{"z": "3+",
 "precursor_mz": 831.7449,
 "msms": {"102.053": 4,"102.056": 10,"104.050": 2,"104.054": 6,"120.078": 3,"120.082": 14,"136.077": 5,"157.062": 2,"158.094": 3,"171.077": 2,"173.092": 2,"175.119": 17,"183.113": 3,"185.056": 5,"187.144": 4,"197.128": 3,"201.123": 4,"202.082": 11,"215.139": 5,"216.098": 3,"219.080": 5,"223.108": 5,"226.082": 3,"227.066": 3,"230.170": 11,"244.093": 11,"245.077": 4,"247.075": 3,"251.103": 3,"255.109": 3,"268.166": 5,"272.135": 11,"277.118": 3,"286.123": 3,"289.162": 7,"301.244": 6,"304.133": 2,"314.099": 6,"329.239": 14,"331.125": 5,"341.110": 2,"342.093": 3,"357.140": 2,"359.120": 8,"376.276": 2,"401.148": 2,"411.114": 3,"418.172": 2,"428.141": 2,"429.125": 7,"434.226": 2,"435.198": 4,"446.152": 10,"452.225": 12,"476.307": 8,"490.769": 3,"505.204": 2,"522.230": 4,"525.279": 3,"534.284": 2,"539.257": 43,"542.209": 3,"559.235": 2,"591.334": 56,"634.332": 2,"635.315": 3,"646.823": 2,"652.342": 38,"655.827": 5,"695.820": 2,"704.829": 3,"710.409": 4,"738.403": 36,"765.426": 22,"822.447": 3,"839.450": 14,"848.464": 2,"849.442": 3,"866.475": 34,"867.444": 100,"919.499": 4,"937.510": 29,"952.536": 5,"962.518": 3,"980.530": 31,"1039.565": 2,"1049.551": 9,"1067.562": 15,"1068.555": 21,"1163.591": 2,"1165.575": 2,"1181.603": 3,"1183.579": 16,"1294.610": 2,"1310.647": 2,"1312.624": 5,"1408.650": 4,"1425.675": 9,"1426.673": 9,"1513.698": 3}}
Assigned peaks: y1 = 175.119 | y2 = 289.162 | y3 = 452.225 | y4 = 539.257 | y5 = 652.342 | y6 = 765.426 | y7 = 866.475 | y8 = 937.510 | y9 = 1068.555 | y10 = 1183.579 | y11 = 1312.624 | y12 = 1426.673 | y13 = 1513.698 | b1 = 329.239 | b2 = 476.307 | b3 = 591.334 | b4 = 738.403 | b5 = 867.444 | b6 = 980.530 | b7 = 1067.562 | b8 = 1181.603 | b9 = 1310.647 | b10 = 1425.675 | y1-NH3 = 158.094 | y2-NH3 = 272.135 | y3-NH3 = 435.198 | y4-NH3 = 522.230 | y5-H2O = 634.332 | y5-NH3 = 635.315 | y7-H2O = 848.464 | y8-H2O = 919.499 | y10-H2O = 1165.575 | y11-H2O = 1294.610 | y12-H2O²⁺ = 704.829 | b5-H2O = 849.442 | b6-H2O = 962.518 | b7-H2O = 1049.551 | b8-H2O = 1163.591 | b10-NH3 = 1408.650 | a1 = 301.244 | a4 = 710.409 | a5 = 839.450 | a6 = 952.536 | a7 = 1039.565 | internal-AT = 173.092 | internal-LS-H2O = 183.113 | internal-TL-CO = 187.144 | internal-TL-H2O = 197.128 | internal-LS = 201.123 | internal-SN = 202.082 | internal-TL = 215.139 | internal-NE-CO = 216.098 | internal-DM-CO = 219.080 | internal-SY-CO = 223.108 | internal-NE-H2O = 226.082 | internal-ED-H2O = 227.066 | internal-NE = 244.093 | internal-ED = 245.077 | internal-DM = 247.075 | internal-SY = 251.103 | internal-FE = 277.118 | internal-MAT-H2O = 286.123 | internal-MAT = 304.133 | internal-SNE = 331.125 | internal-NED-H2O = 341.110 | internal-NED = 359.120 | internal-SNED = 446.152 | Imm-E = 102.056 | Imm-M = 104.054 | Imm-F = 120.082 | Imm-Y = 136.077 | whole tag = 230.170
Best candidate: [+229.1629]-VFDFELSNEDMATLLSYNR, high
Error: +1.3 ppm | Matched intensity: 90% | Bond coverage: 18 of 18

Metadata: Species of origin: Rattus norvegicus. Conditions of this sample: strain: INS-1E; material: cell lysate; medium: Krebs-Ringer bicarbonate HEPES buffer; multiplexed conditions: high glucose 16.7 mM and low glucose 2.5 mM at 5, 30 and 60 min. Digestion of the proteins employed trypsin. Instrument = LTQ Orbitrap Elite.